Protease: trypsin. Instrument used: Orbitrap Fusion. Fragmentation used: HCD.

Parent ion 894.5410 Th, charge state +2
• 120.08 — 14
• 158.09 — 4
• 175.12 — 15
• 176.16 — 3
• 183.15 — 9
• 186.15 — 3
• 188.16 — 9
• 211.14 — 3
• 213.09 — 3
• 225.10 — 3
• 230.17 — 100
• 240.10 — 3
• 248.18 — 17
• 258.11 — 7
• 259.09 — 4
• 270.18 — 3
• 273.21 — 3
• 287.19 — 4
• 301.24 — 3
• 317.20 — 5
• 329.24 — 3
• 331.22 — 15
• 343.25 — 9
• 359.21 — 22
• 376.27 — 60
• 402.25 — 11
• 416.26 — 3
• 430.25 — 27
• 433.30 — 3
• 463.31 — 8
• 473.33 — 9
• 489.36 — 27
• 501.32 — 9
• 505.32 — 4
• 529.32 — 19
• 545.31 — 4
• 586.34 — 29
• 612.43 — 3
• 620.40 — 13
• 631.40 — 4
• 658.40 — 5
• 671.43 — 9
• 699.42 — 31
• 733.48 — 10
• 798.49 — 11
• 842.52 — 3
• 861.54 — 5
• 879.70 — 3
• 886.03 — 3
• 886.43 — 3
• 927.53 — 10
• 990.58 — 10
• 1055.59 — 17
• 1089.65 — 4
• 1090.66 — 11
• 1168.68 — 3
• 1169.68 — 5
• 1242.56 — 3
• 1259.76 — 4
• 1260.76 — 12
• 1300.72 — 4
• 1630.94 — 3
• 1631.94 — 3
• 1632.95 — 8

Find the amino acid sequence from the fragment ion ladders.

The neutral mass calculated from the precursor m/z 894.5410 and charge 2+ is 1787.067 Da.

Starting from water plus a proton (19.018), the y series reads from the C-terminus:
y1 376.27: +357.25 = K(+229.16)
y2 489.36: +113.09 = L/I
y3 620.40: +131.04 = M
y4 733.48: +113.08 = L/I
y5 861.54: +128.06 = Q
y6 990.58: +129.04 = E
y7 1089.65: +99.07 = V
y9 1259.76: +170.11 = a gap that fits A + V, or G + L/I (order open)
MH+ - last y ion: 528.31 = a gap that fits L/I + W, after taking off the terminal +229.16 (order open)

Reading from the N-terminal end, the b series starts at a proton (1.007):
b1 359.21: +358.20 = E with the terminal +229.16
b2 430.25: +71.04 = A
b3 529.32: +99.07 = V
b4 586.34: +57.02 = G
b5 699.42: +113.08 = L/I
b6 798.49: +99.07 = V
b7 927.53: +129.04 = E
b8 1055.59: +128.06 = Q
b9 1168.68: +113.09 = L/I
MH+ minus water minus the last b ion: 601.38 = a stretch of undetermined residues

The spectrum is assigned to (tmt)-EAVGIVEQLMLK(tmt), calculated mass 1787.063 Da. The ladders do not distinguish L from I.

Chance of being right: 0.99
Peak identities: 230.17 tag ion, 240.10 internal-EQ-H2O, 258.11 internal-EQ, 270.18 internal-VGI, 331.22 a1, 359.21 b1, 376.27 y1, 402.25 a2, 430.25 b2, 489.36 y2, 501.32 a3, 529.32 b3, 586.34 b4, 620.40 y3, 671.43 a5, 699.42 b5, 733.48 y4, 798.49 b6, 861.54 y5, 927.53 b7, 990.58 y6, 1055.59 b8, 1089.65 y7, 1168.68 b9, 1169.68 b9 13C, 1259.76 y9